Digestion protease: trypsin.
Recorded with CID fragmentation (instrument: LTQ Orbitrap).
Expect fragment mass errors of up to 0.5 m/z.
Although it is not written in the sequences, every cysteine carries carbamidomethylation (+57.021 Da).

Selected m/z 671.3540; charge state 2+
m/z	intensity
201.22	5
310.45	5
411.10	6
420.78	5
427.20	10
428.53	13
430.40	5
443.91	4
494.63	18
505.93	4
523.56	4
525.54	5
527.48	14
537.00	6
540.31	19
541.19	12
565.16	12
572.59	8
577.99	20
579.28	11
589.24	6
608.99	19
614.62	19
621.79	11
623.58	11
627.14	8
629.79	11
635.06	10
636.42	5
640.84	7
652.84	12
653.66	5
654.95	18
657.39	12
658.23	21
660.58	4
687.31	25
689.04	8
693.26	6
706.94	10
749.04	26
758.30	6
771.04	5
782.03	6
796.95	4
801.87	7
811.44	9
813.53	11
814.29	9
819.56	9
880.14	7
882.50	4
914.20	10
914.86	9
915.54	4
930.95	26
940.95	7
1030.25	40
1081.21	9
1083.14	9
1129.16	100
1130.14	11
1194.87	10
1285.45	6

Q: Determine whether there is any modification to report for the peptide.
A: No modification to report.

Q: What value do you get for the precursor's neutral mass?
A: 1340.693 Da, found by subtracting 1.00728 from the m/z and multiplying the difference by 2.

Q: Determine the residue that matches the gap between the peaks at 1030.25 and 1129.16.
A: Taking the difference yields 98.91, in agreement with valine (V), residue mass 99.07.

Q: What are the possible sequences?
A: VLVDDLFEYTK
Match confidence: 99%

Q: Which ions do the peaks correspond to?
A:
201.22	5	unassigned
310.45	5	unassigned
411.10	6	y3+
420.78	5	unassigned
427.20	10	b4+
428.53	13	unassigned
430.40	5	unassigned
443.91	4	unassigned
494.63	18	unassigned
505.93	4	unassigned
523.56	4	unassigned
525.54	5	unassigned
527.48	14	unassigned
537.00	6	unassigned
540.31	19	y4+
541.19	12	unassigned
565.16	12	y9++
572.59	8	unassigned
577.99	20	unassigned
579.28	11	unassigned
589.24	6	unassigned
608.99	19	unassigned
614.62	19	unassigned
621.79	11	y10++
623.58	11	unassigned
627.14	8	a6+
629.79	11	unassigned
635.06	10	unassigned
636.42	5	unassigned
640.84	7	unassigned
652.84	12	unassigned
653.66	5	unassigned
654.95	18	b6+
657.39	12	unassigned
658.23	21	unassigned
660.58	4	unassigned
687.31	25	y5+
689.04	8	unassigned
693.26	6	unassigned
706.94	10	unassigned
749.04	26	unassigned
758.30	6	unassigned
771.04	5	unassigned
782.03	6	unassigned
796.95	4	unassigned
801.87	7	unassigned
811.44	9	unassigned
813.53	11	unassigned
814.29	9	unassigned
819.56	9	unassigned
880.14	7	unassigned
882.50	4	unassigned
914.20	10	unassigned
914.86	9	unassigned
915.54	4	unassigned
930.95	26	unassigned
940.95	7	unassigned
1030.25	40	y8+
1081.21	9	unassigned
1083.14	9	unassigned
1129.16	100	y9+
1130.14	11	y9+ isotope
1194.87	10	unassigned
1285.45	6	unassigned